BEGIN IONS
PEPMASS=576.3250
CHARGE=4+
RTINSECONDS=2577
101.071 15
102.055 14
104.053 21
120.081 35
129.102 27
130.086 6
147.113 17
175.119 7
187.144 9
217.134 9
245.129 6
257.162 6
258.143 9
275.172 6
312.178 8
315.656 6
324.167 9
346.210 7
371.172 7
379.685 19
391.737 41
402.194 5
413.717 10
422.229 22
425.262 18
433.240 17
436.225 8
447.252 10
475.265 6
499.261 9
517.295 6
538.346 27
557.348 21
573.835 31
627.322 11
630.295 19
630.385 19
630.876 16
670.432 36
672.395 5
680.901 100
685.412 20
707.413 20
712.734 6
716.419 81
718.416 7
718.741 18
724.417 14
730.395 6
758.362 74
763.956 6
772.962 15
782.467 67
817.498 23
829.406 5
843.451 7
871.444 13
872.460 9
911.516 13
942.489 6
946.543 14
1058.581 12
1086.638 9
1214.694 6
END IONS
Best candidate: MNRLDQLATLLRFPSISAQK
Est. probability: 99%
Calculated monoisotopic mass: 2301.2627 Da
Mass error: +3.5 ppm
Explained intensity: 58%
Bonds covered: 14 of 19
Protein: Peptidase M20 (Amuc_1759, B2UMM1)
Neutral mass: 2301.271 Da
Residues the ladder does not order: N2-R3, R12-I16
Fragment assignments: 101.071 (immonium Q), 104.053 (immonium M), 120.081 (immonium F), 129.102 (y1-H2O), 130.086 (y1-NH3), 147.113 (y1), 217.134 (FP-CO internal), 245.129 (FP internal), 257.162 (y2-H2O), 258.143 (b4^2), 275.172 (y2), 315.656 (b5^2), 346.210 (y3), 371.172 (b6-NH3^2), 379.685 (b6^2), 402.194 (b3), 433.240 (y4), 436.225 (b7^2), 499.261 (NRLD internal), 517.295 (y9^2), 573.835 (y10^2), 630.295 (b5), 630.385 (y11^2), 672.395 (y12-NH3^2), 680.901 (y12^2), 707.413 (y13-H2O^2), 716.419 (y13^2), 724.417 (y19^3), 758.362 (b6), 763.956 (y14-H2O^2), 772.962 (y14^2), 843.451 (a7), 871.444 (b7), 942.489 (b8)
Apparently also in the isolation window: KMALILFEPFIIHR (3+), giving 175.119 (y1), 312.178 (y2), 425.262 (y3), 538.346 (y4), 557.348 (b5), 670.432 (b6), 685.412 (y5), 782.467 (y6), 817.498 (b7), 911.516 (y7), 946.543 (b8), 1058.581 (y8)

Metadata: Source species: Akkermansia muciniphila ATCC BAA-835. Enzyme used for proteolysis: trypsin. How were the spectra acquired? On Orbitrap Exploris 480, using HCD.